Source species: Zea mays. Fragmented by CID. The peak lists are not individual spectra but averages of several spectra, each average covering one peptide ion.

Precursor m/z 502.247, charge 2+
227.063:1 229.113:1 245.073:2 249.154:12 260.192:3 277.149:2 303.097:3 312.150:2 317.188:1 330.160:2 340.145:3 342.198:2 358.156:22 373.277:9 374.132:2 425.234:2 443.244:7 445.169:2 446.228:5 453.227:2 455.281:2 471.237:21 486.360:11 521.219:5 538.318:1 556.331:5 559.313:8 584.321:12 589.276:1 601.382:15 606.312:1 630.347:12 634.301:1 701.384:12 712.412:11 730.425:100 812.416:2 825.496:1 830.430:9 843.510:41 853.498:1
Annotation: b2 (303.097), y3 (317.188), b3 (374.132), b4 (445.169), y4 (446.228), y5 (559.313), y6 (630.347), y7 (701.384), y8-H2O (812.416), y8 (830.430)
Possible peptides:
  (ac)-MEAALEAAR, confident, 99%
PTMs: acetylation on the N-terminus
Formula: C41H70N12O15S
Matched intensity: 15%